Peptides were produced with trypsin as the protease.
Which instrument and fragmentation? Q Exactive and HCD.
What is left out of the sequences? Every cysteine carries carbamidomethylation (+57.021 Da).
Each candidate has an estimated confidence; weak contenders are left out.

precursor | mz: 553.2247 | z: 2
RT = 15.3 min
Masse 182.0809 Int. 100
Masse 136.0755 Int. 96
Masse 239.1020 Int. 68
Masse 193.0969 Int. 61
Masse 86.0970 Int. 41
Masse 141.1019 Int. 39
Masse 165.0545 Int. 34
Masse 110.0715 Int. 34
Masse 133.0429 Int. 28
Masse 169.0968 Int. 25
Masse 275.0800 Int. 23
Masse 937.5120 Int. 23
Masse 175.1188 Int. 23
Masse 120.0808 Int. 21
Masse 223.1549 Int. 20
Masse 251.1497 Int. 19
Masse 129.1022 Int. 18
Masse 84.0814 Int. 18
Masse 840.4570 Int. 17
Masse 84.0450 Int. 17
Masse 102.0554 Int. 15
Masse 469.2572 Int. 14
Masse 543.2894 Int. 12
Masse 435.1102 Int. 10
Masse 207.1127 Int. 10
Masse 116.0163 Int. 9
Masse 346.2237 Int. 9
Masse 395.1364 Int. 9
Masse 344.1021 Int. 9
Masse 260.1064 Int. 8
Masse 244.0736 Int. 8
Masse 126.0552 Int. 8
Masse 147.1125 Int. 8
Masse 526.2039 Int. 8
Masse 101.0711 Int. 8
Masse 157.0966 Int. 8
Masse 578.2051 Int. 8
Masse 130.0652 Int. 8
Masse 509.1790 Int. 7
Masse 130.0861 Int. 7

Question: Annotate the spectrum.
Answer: 133.04 = immonium C(cam); 136.08 = immonium Y; 182.08 = y1+; 207.11 = a2+; 239.10 = y2+; 395.14 = b3+; 435.11 = internal CNC; 509.18 = b4+

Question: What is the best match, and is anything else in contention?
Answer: YACNCVVGY
Confidence: 98%

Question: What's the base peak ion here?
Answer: Ion y1+ is the peak at m/z 182.0809: the last residue (Y), charge 1+.

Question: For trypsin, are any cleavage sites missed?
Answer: Count: 0.

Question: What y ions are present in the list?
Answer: y1 and y2.